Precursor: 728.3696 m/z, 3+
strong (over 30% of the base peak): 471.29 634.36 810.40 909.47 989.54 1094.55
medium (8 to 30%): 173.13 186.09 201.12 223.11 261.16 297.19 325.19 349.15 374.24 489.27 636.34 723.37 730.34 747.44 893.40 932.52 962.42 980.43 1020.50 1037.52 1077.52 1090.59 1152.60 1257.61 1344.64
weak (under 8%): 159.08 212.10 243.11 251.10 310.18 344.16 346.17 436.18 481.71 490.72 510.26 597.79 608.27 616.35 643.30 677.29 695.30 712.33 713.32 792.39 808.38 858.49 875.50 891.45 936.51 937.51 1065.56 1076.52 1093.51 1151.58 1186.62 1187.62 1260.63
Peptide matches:
#1 DGIKDNSYSLTGGQLYPGGIK [99%]
Modifications: none
Chemical formula: C96H151N25O33
Calculated monoisotopic mass: 2182.0906 Da
Error: -1.7 ppm
Explained intensity: 42%
Protein's organism: Segatella baroniae
Observed mass: 2182.087 Da
Residues whose order the peaks leave open: D1-N6, G18-K21
Peak labels:
- 212.10: internal PGG
- 243.11: internal GGQ
- 325.19: internal PGGI
- 344.16: internal TGGQ
- 374.24: y4+
- 471.29: y5+
- 481.71: b9-H2O++
- 490.72: b9++
- 597.79: b11++
- 634.36: y6+
- 643.30: b6+
- 712.33: b7-H2O+
- 713.32: b7-NH3+
- 730.34: b7+
- 747.44: y7+
- 875.50: y8+
- 893.40: b8+
- 932.52: y9+
- 962.42: b9-H2O+
- 980.43: b9+
- 989.54: y10+
- 1090.59: y11+
- 1093.51: b10+

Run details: The sample derives from Segatella baroniae B14. Digestion was done with trypsin. These are HCD spectra acquired on Q Exactive HF.